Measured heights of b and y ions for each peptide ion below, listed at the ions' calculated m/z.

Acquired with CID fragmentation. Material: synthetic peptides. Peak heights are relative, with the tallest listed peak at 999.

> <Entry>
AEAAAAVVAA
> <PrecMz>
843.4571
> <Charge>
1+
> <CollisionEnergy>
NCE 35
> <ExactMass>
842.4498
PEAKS
260.160  1 (y3); 272.124  6 (b3); 343.161  8 (b4)
359.229  1 (y4); 414.198  23 (b5); 430.266  6 (y5)
485.235  92 (b6); 501.303  8 (y6); 572.340  6 (y7)
584.304  517 (b7); 643.377  7 (y8); 683.372  962 (b8)
754.409  999 (b9); 772.420  2 (y9)

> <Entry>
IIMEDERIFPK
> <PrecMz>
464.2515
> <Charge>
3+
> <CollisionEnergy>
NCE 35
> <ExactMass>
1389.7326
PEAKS
147.113  2 (y1); 196.121  1 (y3++); 227.175  63 (b2)
244.166  7 (y2); 252.663  1 (y4++); 330.713  3 (y5++)
358.216  5 (b3); 391.234  5 (y3); 395.235  125 (y6++)
444.218  5 (b7++); 452.748  25 (y7++); 487.258  5 (b4)
504.318  2 (y4); 517.269  34 (y8++); 574.294  5 (b9++)
582.790  999 (y9++); 602.285  32 (b5); 622.821  2 (b10++)
639.332  105 (y10++); 660.419  6 (y5); 731.328  1 (b6)
789.462  2 (y6); 887.429  1 (b7); 904.489  1 (y7)
1000.513  1 (b8); 1033.531  1 (y8); 1147.582  1 (b9)

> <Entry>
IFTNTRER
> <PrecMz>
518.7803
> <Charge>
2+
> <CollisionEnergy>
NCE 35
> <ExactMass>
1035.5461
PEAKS
175.119  574 (y1); 261.160  160 (b2); 281.159  33 (y4++)
304.162  111 (y2); 338.180  75 (y5++); 362.207  90 (b3)
367.203  18 (b6++); 388.704  341 (y6++); 460.263  74 (y3)
462.238  303 (y7++); 476.250  146 (b4); 561.310  59 (y4)
675.353  44 (y5); 733.399  106 (b6); 776.401  248 (y6)
862.442  999 (b7); 923.469  20 (y7)

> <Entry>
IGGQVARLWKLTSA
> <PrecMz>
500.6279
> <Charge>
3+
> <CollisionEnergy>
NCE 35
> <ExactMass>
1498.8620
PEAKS
171.113  31 (b2); 177.087  13 (y2); 228.134  17 (b3)
260.160  2 (y5++); 278.135  3 (y3); 353.200  7 (y6++)
356.193  19 (b4); 391.219  18 (y4); 398.245  27 (b8++)
455.261  64 (b5); 487.793  50 (y8++); 491.285  118 (b9++)
519.314  21 (y5); 523.311  125 (y9++); 526.298  12 (b6)
555.333  33 (b10++); 572.846  102 (y10++); 611.875  22 (b11++)
636.875  59 (y11++); 662.398  34 (b12++); 665.385  747 (y12++)
682.399  18 (b7); 693.896  999 (y13++); 705.393  27 (y6)
705.914  54 (b13++); 795.484  4 (b8); 818.477  4 (y7)
981.563  11 (b9); 1045.615  1 (y9); 1109.658  1 (b10)

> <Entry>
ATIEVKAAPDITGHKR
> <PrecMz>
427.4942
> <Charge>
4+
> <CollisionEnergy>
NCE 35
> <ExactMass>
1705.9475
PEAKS
166.436  1 (y4+++); 173.092  38 (b2); 175.119  5 (y1)
200.119  1 (y5+++); 220.640  1 (y3++); 249.151  1 (y4++)
286.176  1 (b3); 299.675  4 (y5++); 303.214  1 (y2)
308.507  33 (y8+++); 321.695  4 (b6++); 332.186  4 (y9+++)
356.217  45 (y6++); 357.213  19 (b7++); 392.732  13 (b8++)
398.563  15 (y11+++); 413.730  6 (y7++); 415.219  8 (b4)
431.586  36 (y12+++); 440.273  2 (y3); 441.258  1 (b9++)
462.257  70 (y8++); 468.921  55 (b14+++); 474.600  95 (y13+++)
497.294  1 (y4); 497.775  15 (y9++); 498.772  7 (b10++)
511.619  5 (b15+++); 512.295  999 (y14+++); 514.287  7 (b5)
533.294  72 (y10++); 545.977  213 (y15+++); 555.314  2 (b11++)
597.341  7 (y11++); 598.342  5 (y5); 634.348  1 (b13++)
642.382  1 (b6); 646.875  8 (y12++); 711.397  6 (y13++)
711.426  6 (y6); 713.419  4 (b7); 784.456  5 (b8)
826.453  1 (y7); 881.509  1 (b9); 923.506  1 (y8)
994.543  1 (y9)

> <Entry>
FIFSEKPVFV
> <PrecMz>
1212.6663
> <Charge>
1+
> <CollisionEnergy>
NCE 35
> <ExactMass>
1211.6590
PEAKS
364.223  59 (y3); 408.228  88 (b3); 461.276  61 (y4)
495.260  62 (b4); 589.371  235 (y5); 624.303  377 (b5)
718.413  57 (y6); 752.398  299 (b6); 805.445  100 (y7)
849.451  105 (b7); 948.519  459 (b8); 952.514  164 (y8)
1065.598  7 (y9); 1095.587  999 (b9)

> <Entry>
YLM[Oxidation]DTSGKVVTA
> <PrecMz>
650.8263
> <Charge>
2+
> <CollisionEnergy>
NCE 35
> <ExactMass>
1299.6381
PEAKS
191.103  138 (y2); 277.155  37 (b2); 290.171  43 (y3)
331.198  1 (y7++); 389.239  23 (y4); 424.190  90 (b3)
439.235  1 (y9++); 456.710  13 (b8++); 506.244  138 (b9++)
512.753  97 (y10++); 517.334  28 (y5); 539.217  75 (b4)
555.779  346 (b10++); 569.295  40 (y11++); 574.356  164 (y6)
606.302  765 (b11++); 640.265  150 (b5); 661.388  141 (y7)
727.297  76 (b6); 762.436  72 (y8); 784.318  31 (b7)
877.463  155 (y9); 912.413  81 (b8); 1011.482  265 (b9)
1024.498  128 (y10); 1110.550  999 (b10); 1211.598  7 (b11)

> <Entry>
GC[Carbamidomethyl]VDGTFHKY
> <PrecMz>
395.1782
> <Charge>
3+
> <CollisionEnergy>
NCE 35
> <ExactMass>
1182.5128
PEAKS
182.081  32 (y1); 218.059  162 (b2); 224.121  3 (y3++)
297.655  6 (y4++); 310.176  20 (y2); 317.128  33 (b3)
348.179  3 (y5++); 376.690  230 (y6++); 432.155  14 (b4)
434.203  203 (y7++); 447.235  12 (y3); 483.738  999 (y8++)
489.176  3 (b5); 501.727  26 (b9++); 563.753  8 (y9++)
590.224  5 (b6); 594.303  10 (y4); 695.351  1 (y5)
737.292  1 (b7); 752.373  9 (y6); 867.400  2 (y7)
874.351  1 (b8)

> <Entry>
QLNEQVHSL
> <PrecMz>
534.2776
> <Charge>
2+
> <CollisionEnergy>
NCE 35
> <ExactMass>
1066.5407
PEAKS
219.134  89 (y2); 228.134  8 (y4++); 242.150  130 (b2)
292.164  5 (y5++); 356.193  999 (y3); 413.706  329 (y7++)
425.214  69 (b7++); 455.261  575 (y4); 470.248  36 (y8++)
485.235  106 (b4); 583.320  835 (y5); 613.294  30 (b5)
712.362  323 (y6); 826.405  475 (y7); 849.421  62 (b7)
936.453  7 (b8); 939.489  17 (y8)

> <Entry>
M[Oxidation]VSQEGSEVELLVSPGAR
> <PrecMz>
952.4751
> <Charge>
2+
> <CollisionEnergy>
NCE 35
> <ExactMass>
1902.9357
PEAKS
303.178  3 (y3); 334.143  3 (b3); 400.230  284 (y4)
462.202  17 (b4); 471.274  4 (y9++); 487.262  999 (y5)
585.330  4 (y11++); 586.331  300 (y6); 591.244  50 (b5)
628.846  1 (y12++); 648.266  9 (b6); 657.357  9 (y13++)
699.415  254 (y7); 735.298  16 (b7); 785.907  13 (y15++)
812.499  147 (y8); 829.423  52 (y16++); 864.340  41 (b8)
941.541  144 (y9); 963.409  30 (b9); 1040.610  130 (y10)
1092.451  65 (b10); 1169.652  58 (y11); 1205.535  138 (b11)
1256.684  48 (y12); 1313.706  128 (y13); 1318.620  193 (b12)
1417.688  654 (b13); 1442.749  60 (y14); 1504.720  168 (b14)
1570.807  23 (y15); 1601.773  1 (b15); 1657.839  22 (y16)
1658.794  27 (b16); 1729.831  11 (b17); 1756.908  2 (y17)

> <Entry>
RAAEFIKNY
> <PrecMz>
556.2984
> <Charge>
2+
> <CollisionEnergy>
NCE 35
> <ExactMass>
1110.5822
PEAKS
182.081  136 (y1); 214.616  5 (b4++); 228.146  17 (b2)
269.155  10 (y4++); 288.150  5 (b5++); 296.124  251 (y2)
299.183  32 (b3); 407.211  145 (y6++); 408.740  143 (b7++)
424.219  180 (y3); 428.225  309 (b4); 442.729  110 (y7++)
465.761  877 (b8++); 478.248  13 (y8++); 537.303  108 (y4)
575.294  154 (b5); 684.372  600 (y5); 688.378  946 (b6)
813.414  11 (y6); 816.473  999 (b7); 884.451  203 (y7)
930.516  147 (b8); 955.488  4 (y8)

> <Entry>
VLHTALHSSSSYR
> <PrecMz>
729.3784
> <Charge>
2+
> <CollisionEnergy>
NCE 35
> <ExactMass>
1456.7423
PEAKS
213.160  2 (b2); 338.182  27 (y2); 350.219  153 (b3)
412.188  8 (y7++); 425.214  32 (y3); 430.243  9 (b8++)
451.266  101 (b4); 504.249  126 (y9++); 512.246  51 (y4)
517.275  14 (b10++); 522.303  161 (b5); 554.773  55 (y10++)
599.278  175 (y5); 623.302  999 (y11++); 635.388  273 (b6)
642.323  49 (b12++); 679.844  144 (y12++); 686.310  478 (y6)
772.446  156 (b7); 823.369  709 (y7); 859.478  83 (b8)
936.453  436 (y8); 946.510  23 (b9); 1007.490  389 (y9)
1108.538  429 (y10); 1120.575  8 (b11); 1245.597  66 (y11)
1283.638  20 (b12)

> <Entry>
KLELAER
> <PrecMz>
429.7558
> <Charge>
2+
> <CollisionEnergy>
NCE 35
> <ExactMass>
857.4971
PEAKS
175.119  120 (y1); 242.186  97 (b2); 278.179  18 (b5++)
304.162  63 (y2); 309.166  11 (y5++); 342.700  63 (b6++)
365.708  78 (y6++); 371.229  85 (b3); 375.199  176 (y3)
484.313  116 (b4); 488.283  272 (y4); 555.350  25 (b5)
617.325  835 (y5); 684.393  118 (b6); 730.409  999 (y6)